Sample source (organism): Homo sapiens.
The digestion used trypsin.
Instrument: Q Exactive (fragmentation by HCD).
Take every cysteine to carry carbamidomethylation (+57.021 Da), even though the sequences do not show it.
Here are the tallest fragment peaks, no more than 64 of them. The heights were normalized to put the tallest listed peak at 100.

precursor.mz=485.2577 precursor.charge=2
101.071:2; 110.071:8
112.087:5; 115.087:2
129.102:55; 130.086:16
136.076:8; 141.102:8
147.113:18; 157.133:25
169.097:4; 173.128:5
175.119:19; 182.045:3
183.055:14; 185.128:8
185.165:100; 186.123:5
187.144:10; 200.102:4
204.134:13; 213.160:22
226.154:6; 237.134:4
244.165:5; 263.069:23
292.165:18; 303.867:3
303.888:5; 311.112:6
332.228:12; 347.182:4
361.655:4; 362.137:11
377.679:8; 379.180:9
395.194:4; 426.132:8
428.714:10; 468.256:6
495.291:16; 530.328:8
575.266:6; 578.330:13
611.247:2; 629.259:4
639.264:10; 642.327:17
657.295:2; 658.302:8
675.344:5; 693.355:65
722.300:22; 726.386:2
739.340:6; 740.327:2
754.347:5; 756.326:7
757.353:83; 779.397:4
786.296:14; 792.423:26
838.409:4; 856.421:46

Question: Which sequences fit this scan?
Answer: IVDM[+15.9949]YKGK
Reliability: very high, 99%

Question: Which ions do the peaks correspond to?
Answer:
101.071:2 [none]; 110.071:8 [none]
112.087:5 [none]; 115.087:2 [none]
129.102:55 [y1-H2O]; 130.086:16 [y1-NH3]
136.076:8 [imm(Y)]; 141.102:8 [none]
147.113:18 [y1]; 157.133:25 [none]
169.097:4 [none]; 173.128:5 [none]
175.119:19 [none]; 182.045:3 [none]
183.055:14 [none]; 185.128:8 [none]
185.165:100 [a2]; 186.123:5 [y2-H2O]
187.144:10 [none]; 200.102:4 [none]
204.134:13 [y2]; 213.160:22 [b2]
226.154:6 [none]; 237.134:4 [none]
244.165:5 [none]; 263.069:23 [internal-DM[+15.9949]]
292.165:18 [internal-YK]; 303.867:3 [none]
303.888:5 [none]; 311.112:6 [none]
332.228:12 [y3]; 347.182:4 [y6-CH4SO++]
361.655:4 [none]; 362.137:11 [internal-VDM[+15.9949]]
377.679:8 [none]; 379.180:9 [y6++]
395.194:4 [none]; 426.132:8 [internal-DM[+15.9949]Y]
428.714:10 [y7++]; 468.256:6 [none]
495.291:16 [y4]; 530.328:8 [none]
575.266:6 [none]; 578.330:13 [y5-CH4SO]
611.247:2 [none]; 629.259:4 [none]
639.264:10 [none]; 642.327:17 [y5]
657.295:2 [none]; 658.302:8 [none]
675.344:5 [none]; 693.355:65 [y6-CH4SO]
722.300:22 [none]; 726.386:2 [none]
739.340:6 [y6-H2O]; 740.327:2 [y6-NH3]
754.347:5 [none]; 756.326:7 [none]
757.353:83 [y6]; 779.397:4 [none]
786.296:14 [none]; 792.423:26 [y7-CH4SO]
838.409:4 [y7-H2O]; 856.421:46 [y7]

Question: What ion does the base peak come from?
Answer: m/z 185.165 is due to a2, that is, the first 2 residues (IV), charge 1+, minus CO.